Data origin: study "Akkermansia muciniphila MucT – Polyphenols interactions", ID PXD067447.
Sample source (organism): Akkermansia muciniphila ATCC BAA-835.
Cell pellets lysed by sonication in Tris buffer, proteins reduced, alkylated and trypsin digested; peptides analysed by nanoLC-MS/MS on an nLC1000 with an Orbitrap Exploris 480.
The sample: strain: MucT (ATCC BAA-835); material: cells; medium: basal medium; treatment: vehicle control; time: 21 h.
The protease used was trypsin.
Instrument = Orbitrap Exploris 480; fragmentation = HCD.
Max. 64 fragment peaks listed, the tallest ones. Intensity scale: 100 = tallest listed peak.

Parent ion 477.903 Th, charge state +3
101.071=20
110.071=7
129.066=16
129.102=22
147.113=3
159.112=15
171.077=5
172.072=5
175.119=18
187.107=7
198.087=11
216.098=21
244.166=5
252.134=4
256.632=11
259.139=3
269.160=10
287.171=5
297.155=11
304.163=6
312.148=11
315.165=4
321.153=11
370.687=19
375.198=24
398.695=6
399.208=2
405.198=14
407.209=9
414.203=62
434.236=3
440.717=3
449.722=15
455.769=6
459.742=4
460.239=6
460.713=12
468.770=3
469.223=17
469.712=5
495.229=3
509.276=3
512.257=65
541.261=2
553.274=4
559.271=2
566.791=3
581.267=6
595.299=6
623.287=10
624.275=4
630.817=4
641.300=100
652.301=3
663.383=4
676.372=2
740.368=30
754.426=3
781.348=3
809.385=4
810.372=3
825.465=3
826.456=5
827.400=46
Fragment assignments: {"175.12": "y1 +R", "434.24": "y4 +TTG", "676.37": "y6 +NK", "459.74": "y8 2+ +NQ", "509.28": "y9 2+ +V", "566.79": "y10 2+ +D", "595.30": "y11 2+ +G", "630.82": "y12 2+ +A", "172.07": "b2 +GN", "541.26": "b11-H2O 2+", "101.07": "immonium Q"}
Leading candidate: GNAGDVNQNKTTGR
Assignment confidence: 0.90
Competing matches: -
Molecular formula: C55H94N22O23
Calculated monoisotopic mass: 1430.6862 Da
From protein: DUF7088 domain-containing protein (Amuc_0005, B2UL63)
Protein positions: 426-439
Protein's organism: Akkermansia muciniphila
Neutral mass: 1430.687 Da
Residues whose order the peaks leave open: G1-N2, N7-Q8, N9-K10, T11-G13
Looks chimeric with: GASVEHAER/2 at m/z 478.23, with b2 129.07, b3 216.10, y2 304.16, b4 315.17, y3 375.20, y4 512.26, b6 581.27, y5 641.30, b7 652.30, y6 740.37, b8 781.35, y7 827.40